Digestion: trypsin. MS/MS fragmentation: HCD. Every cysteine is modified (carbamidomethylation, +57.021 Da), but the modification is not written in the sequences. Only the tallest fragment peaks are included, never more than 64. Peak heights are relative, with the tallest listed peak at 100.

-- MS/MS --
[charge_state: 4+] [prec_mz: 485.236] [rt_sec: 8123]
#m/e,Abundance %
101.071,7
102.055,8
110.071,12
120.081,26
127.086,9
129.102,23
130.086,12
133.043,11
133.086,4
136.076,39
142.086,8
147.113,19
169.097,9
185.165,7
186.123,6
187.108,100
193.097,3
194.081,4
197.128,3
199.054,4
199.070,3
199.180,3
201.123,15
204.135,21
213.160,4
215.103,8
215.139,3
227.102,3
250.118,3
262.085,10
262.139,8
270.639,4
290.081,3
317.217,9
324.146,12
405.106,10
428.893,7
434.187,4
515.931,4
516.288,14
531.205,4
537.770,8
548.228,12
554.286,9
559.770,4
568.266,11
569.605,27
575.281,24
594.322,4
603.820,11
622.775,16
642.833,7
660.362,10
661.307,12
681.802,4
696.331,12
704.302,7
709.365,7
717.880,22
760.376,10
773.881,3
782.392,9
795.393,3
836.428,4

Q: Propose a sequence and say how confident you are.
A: DVCEDLVRHGYNYLGK [99%]

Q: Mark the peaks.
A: 147.113 y1, 204.135 y2, 317.217 y3, 594.322 y5, 554.286 y9++, 603.820 y10++, 660.362 y11++, 717.880 y12++, 782.392 y13++, 575.281 y14+++, 215.103 b2, 129.102 y1-H2O, 130.086 y1-NH3, 186.123 y2-H2O, 709.365 y12-NH3++, 773.881 y13-NH3++, 187.108 a2, 185.165 internal-LV-CO, 213.160 internal-LV, 262.085 internal-CE-CO, 290.081 internal-CE, 405.106 internal-CED, 102.055 imm. E, 110.071 imm. H, 133.043 imm. C(cam), 136.076 imm. Y

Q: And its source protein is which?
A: DNA-directed RNA polymerase III subunit RPC2 (POLR3B, Q9NW08), residues 971 to 986.

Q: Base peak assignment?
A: The ion observed at m/z 187.108 is a2. It represents the first 2 residues (DV), charge 1+, minus CO.